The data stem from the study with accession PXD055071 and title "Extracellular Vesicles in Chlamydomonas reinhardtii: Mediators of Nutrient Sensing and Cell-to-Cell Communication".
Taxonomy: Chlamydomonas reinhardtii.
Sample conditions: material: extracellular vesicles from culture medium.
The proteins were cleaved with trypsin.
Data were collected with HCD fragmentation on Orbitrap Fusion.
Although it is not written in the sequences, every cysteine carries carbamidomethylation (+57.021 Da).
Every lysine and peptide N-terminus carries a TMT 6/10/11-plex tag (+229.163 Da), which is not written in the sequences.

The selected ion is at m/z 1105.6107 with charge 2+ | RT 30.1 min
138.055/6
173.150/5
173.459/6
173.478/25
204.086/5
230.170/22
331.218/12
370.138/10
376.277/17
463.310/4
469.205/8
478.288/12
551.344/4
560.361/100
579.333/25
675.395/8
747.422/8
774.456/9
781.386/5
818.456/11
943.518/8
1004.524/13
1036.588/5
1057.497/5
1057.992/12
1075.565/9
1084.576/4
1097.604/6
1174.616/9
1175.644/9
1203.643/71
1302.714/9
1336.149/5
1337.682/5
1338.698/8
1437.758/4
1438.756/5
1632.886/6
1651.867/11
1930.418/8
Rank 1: TFTPAAAN(deam)AVYVVDPSK 98%
PTMs: deamidation on N8; Error: +1.5 ppm; Intensity explained: 53%; Bond coverage: 14 of 16; Measured neutral mass: 2209.207 Da; Order taken from the database: P4-A5, A7-N8
Assigned peaks: {"y1": 376.28, "y2": 463.31, "y3": 560.36, "y4": 675.40, "y5": 774.46, "y7": 1036.59, "b1": 331.22, "b2": 478.29, "b3": 579.33, "b5": 747.42, "b6": 818.46, "b8": 1004.52, "b9": 1075.57, "b10": 1174.62, "b11": 1337.68, "a3": 551.34, "cleaved tag": 230.17}